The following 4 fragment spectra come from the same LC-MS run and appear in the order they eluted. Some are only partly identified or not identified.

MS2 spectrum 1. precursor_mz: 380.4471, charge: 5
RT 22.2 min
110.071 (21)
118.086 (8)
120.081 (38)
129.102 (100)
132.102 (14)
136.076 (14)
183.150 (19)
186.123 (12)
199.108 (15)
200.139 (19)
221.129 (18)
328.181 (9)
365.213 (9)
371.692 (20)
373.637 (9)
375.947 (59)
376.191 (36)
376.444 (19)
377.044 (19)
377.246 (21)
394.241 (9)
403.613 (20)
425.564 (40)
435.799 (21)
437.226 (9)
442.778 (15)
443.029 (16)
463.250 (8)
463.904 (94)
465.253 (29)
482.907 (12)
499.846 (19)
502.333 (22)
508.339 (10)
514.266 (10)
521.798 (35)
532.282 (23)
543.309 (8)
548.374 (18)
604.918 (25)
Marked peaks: 132.102 (y1), 435.799 (y8^2+), 499.846 (y9^2+), 604.918 (y11^2+), 403.613 (y11^3+), 377.044 (prec-17^5+), 120.081 (F immonium), 377.246 (prec-17^5+ isotope)
Candidate: KTFQGKPIKARIKAKAI [0.90]

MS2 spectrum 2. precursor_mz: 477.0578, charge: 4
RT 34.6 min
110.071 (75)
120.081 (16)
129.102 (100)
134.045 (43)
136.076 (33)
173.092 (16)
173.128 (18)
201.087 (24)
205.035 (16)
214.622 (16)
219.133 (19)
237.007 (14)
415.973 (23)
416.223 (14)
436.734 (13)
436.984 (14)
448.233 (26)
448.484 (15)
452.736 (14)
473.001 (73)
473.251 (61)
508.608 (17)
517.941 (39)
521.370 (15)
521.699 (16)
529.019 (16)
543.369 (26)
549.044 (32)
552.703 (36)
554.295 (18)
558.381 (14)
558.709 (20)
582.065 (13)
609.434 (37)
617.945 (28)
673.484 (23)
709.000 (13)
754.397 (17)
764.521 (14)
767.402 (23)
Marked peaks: 134.045 (y1), 129.102 (b2^2+), 609.434 (b10^2+), 673.484 (b11^2+), 709.000 (b12^2+), 473.001 (b12^3+), 558.381 (b15^3+)
Candidate: KKPRRIILLVKAGQAVD [0.90]

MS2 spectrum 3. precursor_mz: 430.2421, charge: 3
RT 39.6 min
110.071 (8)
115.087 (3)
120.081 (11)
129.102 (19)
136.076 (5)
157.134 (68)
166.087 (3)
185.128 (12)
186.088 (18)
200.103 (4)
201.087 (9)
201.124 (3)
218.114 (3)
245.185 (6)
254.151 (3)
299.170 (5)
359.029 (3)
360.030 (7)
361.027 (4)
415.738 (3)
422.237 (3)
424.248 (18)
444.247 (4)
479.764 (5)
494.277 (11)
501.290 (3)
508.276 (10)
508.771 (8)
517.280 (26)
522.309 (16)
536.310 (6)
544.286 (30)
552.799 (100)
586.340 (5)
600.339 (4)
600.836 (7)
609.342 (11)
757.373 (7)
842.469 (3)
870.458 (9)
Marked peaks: 218.114 (y2), 424.248 (y7^2+), 517.280 (y9^2+), 552.799 (y10^2+), 609.342 (y11^2+), 185.128 (b2), 479.764 (b9^2+), 536.310 (b10^2+), 600.339 (b11^2+), 200.103 (y2-18), 201.087 (y2-17), 415.738 (y7-17^2+), 508.276 (y9-18^2+), 508.771 (y9-17^2+), 544.286 (y10-17^2+), 157.134 (a2), 299.170 (internal GIQ), 120.081 (F immonium)
Candidate: AIAADRRFGIQA [0.99]

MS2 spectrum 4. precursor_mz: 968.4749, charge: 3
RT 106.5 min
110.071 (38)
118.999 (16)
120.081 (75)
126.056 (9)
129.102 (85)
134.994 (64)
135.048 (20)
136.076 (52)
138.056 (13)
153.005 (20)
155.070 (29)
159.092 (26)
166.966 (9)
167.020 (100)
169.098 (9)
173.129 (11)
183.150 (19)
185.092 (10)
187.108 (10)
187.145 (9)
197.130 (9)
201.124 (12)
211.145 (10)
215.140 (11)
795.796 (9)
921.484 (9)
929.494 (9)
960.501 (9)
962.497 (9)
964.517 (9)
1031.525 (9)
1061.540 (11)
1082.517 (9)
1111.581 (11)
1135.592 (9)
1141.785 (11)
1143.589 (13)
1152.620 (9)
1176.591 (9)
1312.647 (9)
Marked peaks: none made
Candidate: unknown

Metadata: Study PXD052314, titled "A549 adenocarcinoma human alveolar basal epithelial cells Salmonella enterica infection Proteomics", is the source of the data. Species in the dataset: Escherichia coli and Homo sapiens. Peptides analyzed as is, no protease digest. Fragmentation: HCD; instrument: Orbitrap Exploris 480.